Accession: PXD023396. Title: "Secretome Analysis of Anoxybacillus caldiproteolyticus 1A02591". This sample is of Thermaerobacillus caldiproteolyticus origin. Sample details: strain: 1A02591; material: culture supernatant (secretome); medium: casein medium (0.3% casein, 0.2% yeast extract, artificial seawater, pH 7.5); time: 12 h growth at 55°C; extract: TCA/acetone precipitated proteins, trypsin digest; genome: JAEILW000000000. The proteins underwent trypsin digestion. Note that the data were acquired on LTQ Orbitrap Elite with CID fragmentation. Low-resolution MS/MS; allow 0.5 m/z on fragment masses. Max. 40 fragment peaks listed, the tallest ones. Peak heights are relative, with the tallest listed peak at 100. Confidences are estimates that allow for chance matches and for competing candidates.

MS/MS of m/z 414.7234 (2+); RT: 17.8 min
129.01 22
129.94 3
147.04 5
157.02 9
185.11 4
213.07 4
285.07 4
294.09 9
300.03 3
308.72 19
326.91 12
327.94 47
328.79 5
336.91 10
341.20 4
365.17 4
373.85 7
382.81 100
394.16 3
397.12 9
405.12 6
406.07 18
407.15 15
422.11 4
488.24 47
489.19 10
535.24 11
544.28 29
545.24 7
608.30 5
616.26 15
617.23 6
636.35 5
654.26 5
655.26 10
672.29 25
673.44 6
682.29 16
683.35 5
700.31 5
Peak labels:
  147.04 y1
  294.09 y2
  407.15 y3
  544.28 y4
  672.29 y5
  336.91 y5^2
  157.02 b2
  285.07 b3
  422.11 b4
  535.24 b5
  682.29 b6
  655.26 y5-NH3
  405.12 b4-NH3
  394.16 a4
  129.01 a2 or y1-H2O
  545.24 y4+i
  673.44 y5+i
  683.35 b6+i
Sequence: GVQHLM[Oxidation]K
Est. probability: 0.99
Alternative assignments: none close
Mods: oxidation on M6 | Formula: C35H61N11O10S | Mass error: -0.1 ppm | Bond coverage: 5 of 6 | Protein match: Dihydrolipoyl dehydrogenase (HNR31_000138, A0A7W0BYF8) | Protein's organism: Thermaerobacillus caldiproteolyticus | Measured neutral mass: 827.432 Da | Order not shown by the fragments: G1-V2